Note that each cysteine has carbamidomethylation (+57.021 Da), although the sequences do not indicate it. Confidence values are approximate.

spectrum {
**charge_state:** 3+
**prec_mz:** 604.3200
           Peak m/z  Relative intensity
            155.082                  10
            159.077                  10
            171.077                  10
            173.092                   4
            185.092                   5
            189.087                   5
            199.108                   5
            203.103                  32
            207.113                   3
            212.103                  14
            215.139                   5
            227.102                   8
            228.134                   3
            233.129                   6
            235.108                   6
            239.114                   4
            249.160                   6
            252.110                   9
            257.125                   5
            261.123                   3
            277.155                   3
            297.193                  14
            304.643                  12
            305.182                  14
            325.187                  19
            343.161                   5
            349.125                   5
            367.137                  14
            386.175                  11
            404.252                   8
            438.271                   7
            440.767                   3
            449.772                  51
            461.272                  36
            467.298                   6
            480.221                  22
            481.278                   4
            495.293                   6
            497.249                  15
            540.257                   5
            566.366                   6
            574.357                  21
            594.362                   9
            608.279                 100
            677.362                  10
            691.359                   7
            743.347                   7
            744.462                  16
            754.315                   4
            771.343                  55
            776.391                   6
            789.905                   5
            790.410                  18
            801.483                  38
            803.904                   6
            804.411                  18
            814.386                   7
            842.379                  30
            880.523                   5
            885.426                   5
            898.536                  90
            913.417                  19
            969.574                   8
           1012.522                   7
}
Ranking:
1. HNDLQYAAPGGLIGVGTK | very strong
Mods: none | Chemical formula: C80H127N23O25 | Calculated mass: 1809.9373 Da | Precursor error: +0.5 ppm | Share of listed intensity explained: 74% | Backbone bonds with an ion: 13 of 17 | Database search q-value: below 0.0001 | Observed mass: 1809.938 Da | Order not fixed by the main ion series: H1-N2, G11-L12, G16-K18
Peaks accounted for: 305.182 (y(3)) | 404.252 (y(4)) | 461.272 (y(5)) | 574.357 (y(6)) | 744.462 (y(8)) | 801.483 (y(9)) | 898.536 (y(10)) | 449.772 (y(10)(2+)) | 969.574 (y(11)) | 252.110 (b(2)) | 367.137 (b(3)) | 480.221 (b(4)) | 608.279 (b(5)) | 304.643 (b(5)(2+)) | 771.343 (b(6)) | 386.175 (b(6)(2+)) | 842.379 (b(7)) | 913.417 (b(8)) | 880.523 (y(10)-H2O) | 440.767 (y(10)-H2O(2+)) | 349.125 (b(3)-H2O) | 754.315 (b(6)-NH3) | 743.347 (a(6)) | 814.386 (a(7)) | 885.426 (a(8)) | 155.082 (int. PG) | 159.077 (int. GT) | 207.113 (int. YA-CO) | 212.103 (int. PGG) | 228.134 (int. GGL) | 235.108 (int. YA) | 325.187 (int. PGGL) | 343.161 (int. NDL) | 438.271 (int. PGGLI) | 495.293 (int. PGGLIG)

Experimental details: Protease treatment was omitted before the peptides were measured. Measurements were performed with Q Exactive as the instrument.